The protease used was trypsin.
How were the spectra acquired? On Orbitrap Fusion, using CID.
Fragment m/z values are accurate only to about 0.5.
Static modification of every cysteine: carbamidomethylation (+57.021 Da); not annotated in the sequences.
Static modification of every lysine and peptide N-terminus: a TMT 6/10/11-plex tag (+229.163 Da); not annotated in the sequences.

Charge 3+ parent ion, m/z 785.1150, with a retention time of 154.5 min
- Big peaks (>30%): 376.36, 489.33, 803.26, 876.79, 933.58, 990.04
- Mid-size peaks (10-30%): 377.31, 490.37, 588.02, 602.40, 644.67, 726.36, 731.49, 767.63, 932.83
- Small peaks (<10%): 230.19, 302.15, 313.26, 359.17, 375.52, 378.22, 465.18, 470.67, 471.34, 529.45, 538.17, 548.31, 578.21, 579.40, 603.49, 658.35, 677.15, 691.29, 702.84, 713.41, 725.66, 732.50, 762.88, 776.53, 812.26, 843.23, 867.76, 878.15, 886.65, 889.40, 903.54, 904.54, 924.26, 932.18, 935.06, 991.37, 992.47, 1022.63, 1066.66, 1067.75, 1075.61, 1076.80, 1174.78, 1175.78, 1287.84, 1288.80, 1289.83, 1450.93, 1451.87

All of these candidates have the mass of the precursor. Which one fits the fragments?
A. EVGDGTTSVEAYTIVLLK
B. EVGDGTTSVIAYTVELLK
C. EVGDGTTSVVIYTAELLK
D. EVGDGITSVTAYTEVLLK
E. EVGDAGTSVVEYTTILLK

C. Per candidate, the matched b and y ions number 8 for A, 10 for B, 13 for C, 6 for D and 5 for E.

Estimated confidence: 99%
Peaks accounted for:
y1 376.36
y1 M+1 377.31
y2-H2O 471.34
y2 489.33
y2 M+1 490.37
b9-H2O^2 529.45
b10^2 588.02
y3 602.40
y3 M+1 603.49
b11^2 644.67
b12^2 726.36
y4 731.49
y4 M+1 732.50
b13-H2O^2 767.63
b13^2 776.53
b14-H2O^2 803.26
b14^2 812.26
b15^2 876.79
y6 903.54
y6 M+1 904.54
b16-H2O^2 924.26
b16^2 932.83
y7 1066.66
y7 M+1 1067.75
b9 1075.61
b9 M+1 1076.80
b10 1174.78
b10 M+1 1175.78
b11 1287.84
b11 M+1 1288.80
b12 1450.93
b12 M+1 1451.87